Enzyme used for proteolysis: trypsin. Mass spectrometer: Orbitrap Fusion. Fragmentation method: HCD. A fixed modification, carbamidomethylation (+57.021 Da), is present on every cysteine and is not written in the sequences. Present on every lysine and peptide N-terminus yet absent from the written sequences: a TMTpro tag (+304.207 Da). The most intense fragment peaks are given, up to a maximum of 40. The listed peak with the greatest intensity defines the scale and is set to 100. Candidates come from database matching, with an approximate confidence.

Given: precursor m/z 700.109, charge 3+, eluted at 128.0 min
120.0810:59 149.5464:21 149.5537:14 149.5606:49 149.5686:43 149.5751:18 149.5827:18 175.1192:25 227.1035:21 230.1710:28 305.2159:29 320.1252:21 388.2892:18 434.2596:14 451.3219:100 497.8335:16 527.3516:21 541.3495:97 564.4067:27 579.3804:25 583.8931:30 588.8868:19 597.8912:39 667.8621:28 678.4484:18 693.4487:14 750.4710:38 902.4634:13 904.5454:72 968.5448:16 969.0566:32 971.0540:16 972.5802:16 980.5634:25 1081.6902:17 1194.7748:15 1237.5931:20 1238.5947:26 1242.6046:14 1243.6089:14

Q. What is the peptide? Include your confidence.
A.
1. KVSASIPEVQK 0.99

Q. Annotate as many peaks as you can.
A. 305.2159 tag ion, 451.3219 y1, 497.8335 b4(2+), 541.3495 b5(2+), 579.3804 y2, 588.8868 b6-18(2+), 597.8912 b6(2+), 678.4484 y3, 904.5454 y5, 1081.6902 b5, 1194.7748 b6

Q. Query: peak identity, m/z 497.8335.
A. The peak at m/z 497.8335 comes from b4(2+), that is, the first 4 residues (KVSA), charge 2+.